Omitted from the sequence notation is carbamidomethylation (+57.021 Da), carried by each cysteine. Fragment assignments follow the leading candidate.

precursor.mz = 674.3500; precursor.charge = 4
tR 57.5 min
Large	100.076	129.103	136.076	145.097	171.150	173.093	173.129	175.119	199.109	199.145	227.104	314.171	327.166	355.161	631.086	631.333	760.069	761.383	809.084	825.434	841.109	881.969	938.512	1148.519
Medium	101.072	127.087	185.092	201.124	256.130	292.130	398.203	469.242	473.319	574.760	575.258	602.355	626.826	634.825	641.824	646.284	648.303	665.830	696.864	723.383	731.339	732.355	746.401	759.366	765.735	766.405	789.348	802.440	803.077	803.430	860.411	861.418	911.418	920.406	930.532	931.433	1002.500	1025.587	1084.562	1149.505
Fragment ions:
175.12  y1 +R
473.32  y4 +KVA
602.36  y5 +E
802.44  y7 +EA
930.53  y8 +K
696.86  y12++
761.38  y13++ +E
825.43  y14++ +K
881.97  y15++ +L
938.51  y16++ +I
1084.56  y18++ +YQ[Deamidated]
723.38  y18+++
809.08  y20+++ +EQ
173.09  b2 +AT
631.33  y11-NH3++
1002.50  b17-H2O++
145.10  a2
355.16  int(PEQ)
101.07  imm Q
136.08  imm Y
Call: ATPEQYQ[Deamidated]ILKENYGQKEAEKVAR
Match confidence: 0.70
Also possible: ATPEQ[Deamidated]YQILKENYGQKEAEKVAR 0.20; ATPEQYQILKENYGQKEAEKVAR with an M+1 precursor 0.10
Protein's organism: Homo sapiens; Neutral mass: 2693.371 Da

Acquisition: The origin of the sample is Homo sapiens. Enzymatic digestion was performed using trypsin. The peptide ions were fragmented by HCD.